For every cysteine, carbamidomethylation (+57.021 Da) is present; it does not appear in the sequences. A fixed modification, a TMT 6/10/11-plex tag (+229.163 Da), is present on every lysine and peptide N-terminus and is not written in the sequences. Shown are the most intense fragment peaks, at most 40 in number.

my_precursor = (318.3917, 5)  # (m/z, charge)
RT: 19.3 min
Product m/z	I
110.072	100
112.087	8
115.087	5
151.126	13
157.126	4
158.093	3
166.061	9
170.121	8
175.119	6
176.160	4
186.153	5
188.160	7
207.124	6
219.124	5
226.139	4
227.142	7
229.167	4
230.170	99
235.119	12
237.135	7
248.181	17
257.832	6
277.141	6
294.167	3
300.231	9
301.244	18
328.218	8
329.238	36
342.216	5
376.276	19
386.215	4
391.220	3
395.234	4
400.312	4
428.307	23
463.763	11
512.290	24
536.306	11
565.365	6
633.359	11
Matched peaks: 376.28 -> y1 +K, 536.31 -> y2 +C, 633.36 -> y3 +P, 395.23 -> y4^2 +R, 463.76 -> y5^2 +H, 512.29 -> y6^2 +P, 329.24 -> b1 +V, 428.31 -> b2 +V, 565.37 -> b3 +H, 301.24 -> a1, 400.31 -> a2, 207.12 -> internal HP-28, 235.12 -> internal HP, 237.14 -> internal VH, 294.17 -> internal HR, 391.22 -> internal PHR, 110.07 -> Imm-H, 112.09 -> Imm-R-17, 230.17 -> tag ion
ID: VVHPHRPCK [confident]
Mods: only the fixed ones
Error: -0.8 ppm
Matched intensity: 74%
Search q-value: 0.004
From protein: Unconventional myosin-Ic (Myo1c, Q9WTI7)
Taxon: Mus musculus
Residues the ladder does not order: none

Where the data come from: This sample is of Mus musculus origin. Sample details: strain: C57BL/6J; material: heart left ventricle. Protease: trypsin. Mass spectrometer: Q Exactive. Fragmentation method: HCD.